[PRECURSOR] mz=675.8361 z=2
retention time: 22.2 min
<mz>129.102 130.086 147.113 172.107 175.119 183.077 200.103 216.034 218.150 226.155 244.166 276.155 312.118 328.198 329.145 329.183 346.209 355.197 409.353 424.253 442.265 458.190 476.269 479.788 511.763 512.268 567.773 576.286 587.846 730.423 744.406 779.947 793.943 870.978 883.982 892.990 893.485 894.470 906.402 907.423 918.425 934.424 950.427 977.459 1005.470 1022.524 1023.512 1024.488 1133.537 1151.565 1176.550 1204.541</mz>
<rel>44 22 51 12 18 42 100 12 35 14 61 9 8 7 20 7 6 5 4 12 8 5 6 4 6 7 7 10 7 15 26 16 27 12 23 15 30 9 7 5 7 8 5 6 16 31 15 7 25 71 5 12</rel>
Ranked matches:
1. AQEEYERVQAK (0.99)
PTMs: none; Precursor mass error: +0.1 ppm; Matched intensity: 63%; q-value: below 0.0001; Protein match: Thyroid transcription factor 1-associated protein 26 (Ccdc59, Q8R2N0); Observed mass: 1349.658 Da; Order taken from the database: A1-Q2, E6-R7
Fragment assignments: 129.102 is y1-H2O, 130.086 is y1-NH3, 147.113 is y1, 172.107 is a2, 183.077 is b2-NH3, 200.103 is b2, 218.150 is y2, 312.118 is b3-NH3, 328.198 is y3-H2O, 329.145 is b3, 329.183 is y3-NH3, 346.209 is y3, 458.190 is b4, 511.763 is y8^2, 512.268 is y8^2 13C, 567.773 is y9-NH3^2, 576.286 is y9^2, 730.423 is y6, 893.485 is y7, 906.402 is b7, 1005.470 is b8, 1022.524 is y8, 1133.537 is b9, 1151.565 is y9, 1204.541 is b10

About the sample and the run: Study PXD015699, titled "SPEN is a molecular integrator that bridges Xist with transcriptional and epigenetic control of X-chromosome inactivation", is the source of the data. The sample under study is from Mus musculus. Sample details: material: nuclear extract; extract: GFP-trap immunoprecipitate. The digesting enzyme was trypsin. MS instrument: Q Exactive HF-X | fragmentation: HCD.